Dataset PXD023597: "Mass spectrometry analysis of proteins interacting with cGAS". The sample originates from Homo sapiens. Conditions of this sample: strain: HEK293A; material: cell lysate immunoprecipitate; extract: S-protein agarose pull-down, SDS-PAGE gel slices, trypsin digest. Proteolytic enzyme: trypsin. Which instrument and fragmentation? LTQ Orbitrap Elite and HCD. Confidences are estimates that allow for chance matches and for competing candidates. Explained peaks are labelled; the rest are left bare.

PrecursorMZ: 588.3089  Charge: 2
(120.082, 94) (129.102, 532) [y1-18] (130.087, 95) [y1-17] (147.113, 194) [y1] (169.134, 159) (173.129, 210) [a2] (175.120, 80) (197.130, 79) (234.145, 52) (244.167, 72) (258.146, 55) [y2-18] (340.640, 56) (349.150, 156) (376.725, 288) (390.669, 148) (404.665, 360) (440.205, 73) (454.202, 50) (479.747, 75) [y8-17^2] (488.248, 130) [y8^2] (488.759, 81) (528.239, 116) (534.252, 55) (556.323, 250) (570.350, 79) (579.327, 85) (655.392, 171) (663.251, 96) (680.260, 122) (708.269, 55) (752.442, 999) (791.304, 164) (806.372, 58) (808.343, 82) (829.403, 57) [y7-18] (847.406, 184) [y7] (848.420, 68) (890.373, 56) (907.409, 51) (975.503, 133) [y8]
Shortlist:
* SLKDEDVLQ(deam)K (prob. 70%)